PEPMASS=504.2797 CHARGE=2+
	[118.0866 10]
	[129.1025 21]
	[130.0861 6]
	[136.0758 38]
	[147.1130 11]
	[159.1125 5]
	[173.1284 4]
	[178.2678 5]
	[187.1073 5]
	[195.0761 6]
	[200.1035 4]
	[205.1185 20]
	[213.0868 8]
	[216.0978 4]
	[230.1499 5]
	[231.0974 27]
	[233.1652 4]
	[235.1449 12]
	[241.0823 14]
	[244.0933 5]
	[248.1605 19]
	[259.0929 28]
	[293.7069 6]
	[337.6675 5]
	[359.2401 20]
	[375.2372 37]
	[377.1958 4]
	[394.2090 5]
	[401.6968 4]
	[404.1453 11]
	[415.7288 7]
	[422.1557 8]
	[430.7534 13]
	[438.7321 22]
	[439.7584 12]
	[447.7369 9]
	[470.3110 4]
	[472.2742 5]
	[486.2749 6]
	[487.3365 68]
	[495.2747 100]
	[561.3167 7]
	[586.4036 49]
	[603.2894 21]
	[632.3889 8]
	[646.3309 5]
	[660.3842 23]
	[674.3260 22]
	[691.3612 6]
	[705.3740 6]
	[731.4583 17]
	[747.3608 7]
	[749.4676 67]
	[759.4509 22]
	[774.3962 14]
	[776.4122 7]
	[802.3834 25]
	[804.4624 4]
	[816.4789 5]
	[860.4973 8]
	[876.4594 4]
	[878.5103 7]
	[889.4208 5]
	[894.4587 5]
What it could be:
* EEYVKRAL, near certain
PTMs: none
Backbone bonds with an ion: 6 of 7
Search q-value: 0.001
Source protein: Fructose-bisphosphate aldolase A (ALDOA, P04075)
Location: 326-333
Species: Homo sapiens
Measured neutral mass: 1006.545 Da
Ions assigned: 136.0758: imm. Y | 231.0974: a2 | 241.0823: b2-H2O | 259.0929: b2 | 293.7069: y5++ | 359.2401: y3 | 375.2372: y6++ | 394.2090: b6-H2O++ | 404.1453: b3-H2O | 422.1557: b3 | 430.7534: y7-H2O++ | 438.7321: b7++ | 439.7584: y7++ | 470.3110: y4-NH3 | 487.3365: y4 | 495.2747: precursor-H2O++ | 586.4036: y5 | 749.4676: y6 | 860.4973: y7-H2O | 876.4594: b7 | 878.5103: y7

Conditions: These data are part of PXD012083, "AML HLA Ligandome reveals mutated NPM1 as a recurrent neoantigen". The biological source of the sample is Homo sapiens. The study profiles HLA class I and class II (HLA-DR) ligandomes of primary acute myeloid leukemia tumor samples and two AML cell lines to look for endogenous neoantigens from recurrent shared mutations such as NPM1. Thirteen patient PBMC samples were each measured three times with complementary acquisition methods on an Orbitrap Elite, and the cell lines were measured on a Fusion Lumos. Sample conditions: clinical group: acute myeloid leukemia; extract: HLA-bound peptides (immunoprecipitation). Undigested sample; no protease applied. The method of fragmentation was HCD.